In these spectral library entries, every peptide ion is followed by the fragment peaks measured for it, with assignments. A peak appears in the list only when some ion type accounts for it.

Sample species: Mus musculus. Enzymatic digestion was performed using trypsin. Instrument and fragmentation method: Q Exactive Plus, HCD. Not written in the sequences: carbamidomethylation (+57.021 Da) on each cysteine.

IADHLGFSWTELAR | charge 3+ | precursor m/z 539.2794
mz 120.081 intens 1.00 "immonium F"
mz 157.133 intens 0.17 "a2"
mz 158.092 intens 0.11 "y1-NH3"
mz 159.091 intens 0.82 "immonium W"
mz 175.119 intens 0.53 "y1"
mz 185.128 intens 0.11 "b2"
mz 246.156 intens 0.13 "y2"
mz 359.240 intens 0.33 "y3"
mz 409.220 intens 0.12 "a4"
mz 437.214 intens 0.18 "b4"
mz 488.282 intens 0.49 "y4"
mz 522.304 intens 0.15 "a5"
mz 550.295 intens 0.19 "b5"
mz 589.329 intens 0.98 "y5"
mz 607.317 intens 0.11 "b6"
mz 754.384 intens 0.16 "b7"
mz 775.408 intens 0.22 "y6"
mz 823.405 intens 0.29 "b8-H2O"
mz 841.424 intens 0.18 "b8"
mz 1066.528 intens 0.12 "y9"
Confidence in the match: 99%

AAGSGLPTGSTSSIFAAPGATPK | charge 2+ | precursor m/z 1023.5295
mz 171.112 intens 0.06 "int(GL)"
mz 183.149 intens 0.10 "int(LP-CO)"
mz 211.143 intens 0.11 "int(LP)"
mz 226.119 intens 0.04 "int(APG)"
mz 244.165 intens 0.30 "y2"
mz 256.128 intens 0.04 "int(PTG)"
mz 268.165 intens 0.06 "int(GLP)"
mz 273.120 intens 0.05 "int(AGSG)"
mz 326.146 intens 0.12 "b5-H2O"
mz 327.166 intens 0.06 "int(PGAT)"
mz 343.159 intens 0.05 "int(PTGS)"
mz 344.157 intens 0.17 "b5"
mz 345.213 intens 0.10 "y3"
mz 355.196 intens 0.12 "int(SGLP)"
mz 429.245 intens 0.40 "a6"
mz 439.229 intens 0.41 "b6-H2O"
mz 457.240 intens 0.21 "b6"
mz 552.312 intens 0.13 "y6-H2O"
mz 570.324 intens 1.00 "y6"
mz 641.362 intens 0.33 "y7"
mz 712.397 intens 0.16 "y8"
mz 786.404 intens 0.05 "y17-H2O(2+)"
mz 795.416 intens 0.29 "y17(2+)"
mz 859.465 intens 0.34 "y9"
mz 972.551 intens 0.14 "y10"
mz 1146.612 intens 0.15 "y12"
mz 1247.658 intens 0.06 "y13"
mz 1391.708 intens 0.16 "y15"
mz 1572.798 intens 0.05 "y17-NH3"
mz 1589.816 intens 0.99 "y17"
Confidence in the match: 99%